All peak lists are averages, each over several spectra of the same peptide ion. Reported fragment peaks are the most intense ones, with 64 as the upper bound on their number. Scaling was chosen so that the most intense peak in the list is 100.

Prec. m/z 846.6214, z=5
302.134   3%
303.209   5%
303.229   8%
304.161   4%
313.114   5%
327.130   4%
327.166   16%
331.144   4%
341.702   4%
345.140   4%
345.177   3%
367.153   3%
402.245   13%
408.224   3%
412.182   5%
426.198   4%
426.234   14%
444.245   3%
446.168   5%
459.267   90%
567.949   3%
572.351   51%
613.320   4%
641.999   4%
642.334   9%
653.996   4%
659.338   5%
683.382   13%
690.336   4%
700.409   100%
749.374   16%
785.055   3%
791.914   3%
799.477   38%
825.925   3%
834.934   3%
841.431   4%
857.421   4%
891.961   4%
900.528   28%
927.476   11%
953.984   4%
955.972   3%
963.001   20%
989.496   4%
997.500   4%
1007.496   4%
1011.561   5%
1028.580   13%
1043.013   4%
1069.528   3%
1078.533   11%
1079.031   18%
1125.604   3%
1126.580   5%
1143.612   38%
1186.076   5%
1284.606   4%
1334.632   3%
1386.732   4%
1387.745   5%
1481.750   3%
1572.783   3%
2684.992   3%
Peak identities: 402.25 = y3 +QVR, 459.27 = y4 +G, 572.35 = y5 +L, 700.41 = y6 +Q, 799.48 = y7 +V, 900.53 = y8 +T, 1028.58 = y9 +Q, 1143.61 = y10 +D, 1386.73 = y13 +GSV, 1572.78 = y15 +DA, 683.38 = y6-NH3, 1011.56 = y9-NH3, 1125.60 = y10-H2O, 1126.58 = y10-NH3, 302.13 = int(SVD), 327.13 = int(DQT-H2O), 331.14 = int(C(cam)AV), 345.14 = int(DQT), 446.17 = int(C(cam)AVD), 1387.75 = y13 isotope
Proposed sequence: AALADTTTVN(deam)GGTVHFKGEVVN(deam)AAC(cam)AVDAGSVDQTVQLGQVR, weak

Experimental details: Sample origin: Escherichia coli. Fragmentation technique: HCD.